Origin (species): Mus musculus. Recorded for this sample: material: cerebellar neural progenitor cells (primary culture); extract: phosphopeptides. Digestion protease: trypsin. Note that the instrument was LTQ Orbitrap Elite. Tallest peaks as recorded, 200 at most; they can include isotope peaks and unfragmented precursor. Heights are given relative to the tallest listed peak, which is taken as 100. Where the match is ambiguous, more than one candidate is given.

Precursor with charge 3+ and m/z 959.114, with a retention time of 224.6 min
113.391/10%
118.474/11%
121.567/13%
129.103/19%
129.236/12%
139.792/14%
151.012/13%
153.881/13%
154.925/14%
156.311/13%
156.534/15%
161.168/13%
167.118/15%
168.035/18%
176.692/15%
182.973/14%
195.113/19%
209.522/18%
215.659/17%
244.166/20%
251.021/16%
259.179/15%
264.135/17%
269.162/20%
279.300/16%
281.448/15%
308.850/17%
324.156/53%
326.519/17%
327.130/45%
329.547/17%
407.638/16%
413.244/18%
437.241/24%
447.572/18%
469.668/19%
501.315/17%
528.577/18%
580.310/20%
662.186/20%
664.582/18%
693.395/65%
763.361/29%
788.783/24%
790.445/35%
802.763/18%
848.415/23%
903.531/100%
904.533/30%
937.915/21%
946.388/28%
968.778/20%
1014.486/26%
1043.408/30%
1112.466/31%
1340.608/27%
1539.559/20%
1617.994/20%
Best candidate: HLLTDLPLPPELPGGDPS(ph)PPDS(ph)PEPK (90%)
PTMs: phosphorylation on S18 and phosphorylation on S22
Chemical formula: C123H193N29O46P2
Monoisotopic mass: 2874.3130 Da
Species: Mus musculus
Assignments: 129.103 (y_1-H2O); 244.166 (y_2); 324.156 (int PPE); 327.130 (int PGGD); 437.241 (int LPPE); 580.310 (b_5); 693.395 (b_6); 790.445 (b_7); 848.415 (y_8-H3PO4); 903.531 (b_8); 904.533 (b_8 iso1); 937.915 (y_18-H3PO4 2+); 946.388 (y_8); 1112.466 (y_10-H3PO4)